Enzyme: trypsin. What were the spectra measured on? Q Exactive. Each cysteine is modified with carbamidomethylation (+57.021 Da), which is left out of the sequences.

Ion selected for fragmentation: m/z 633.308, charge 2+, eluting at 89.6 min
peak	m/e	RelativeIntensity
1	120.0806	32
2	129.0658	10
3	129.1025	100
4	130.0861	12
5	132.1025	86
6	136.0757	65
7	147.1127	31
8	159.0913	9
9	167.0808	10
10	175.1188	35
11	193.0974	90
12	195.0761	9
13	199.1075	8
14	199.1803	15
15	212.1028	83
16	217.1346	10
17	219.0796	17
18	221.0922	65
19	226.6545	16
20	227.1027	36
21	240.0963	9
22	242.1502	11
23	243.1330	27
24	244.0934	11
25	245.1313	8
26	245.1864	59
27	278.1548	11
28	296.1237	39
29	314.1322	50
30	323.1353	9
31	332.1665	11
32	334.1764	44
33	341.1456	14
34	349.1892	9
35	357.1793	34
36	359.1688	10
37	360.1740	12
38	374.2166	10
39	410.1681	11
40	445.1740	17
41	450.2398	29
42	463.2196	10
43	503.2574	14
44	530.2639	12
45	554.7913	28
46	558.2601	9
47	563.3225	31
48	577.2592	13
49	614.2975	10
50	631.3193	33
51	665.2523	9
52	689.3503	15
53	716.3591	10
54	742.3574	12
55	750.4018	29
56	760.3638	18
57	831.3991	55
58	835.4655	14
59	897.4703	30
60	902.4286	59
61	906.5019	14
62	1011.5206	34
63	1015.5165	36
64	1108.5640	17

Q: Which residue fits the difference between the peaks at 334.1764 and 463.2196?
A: The two peaks differ by 129.0432; this matches glutamate (E), residue mass 129.0426.

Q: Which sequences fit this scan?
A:
- GYIENPESMLL (0.99)

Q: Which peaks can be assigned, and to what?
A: y1+ 132.1025; imm(Y) 136.0757; a2+ 193.0974; b2+ 221.0922; y2+ 245.1864; int. PES-H2O 296.1237; int. PES 314.1322; int. ENP-H2O 323.1353; int. SML 332.1665; b3+ 334.1764; int. ENP 341.1456; int. IEN 357.1793; int. PESM 445.1740; b4+ 463.2196; int. PESML 558.2601; b5+ 577.2592; y6+ 689.3503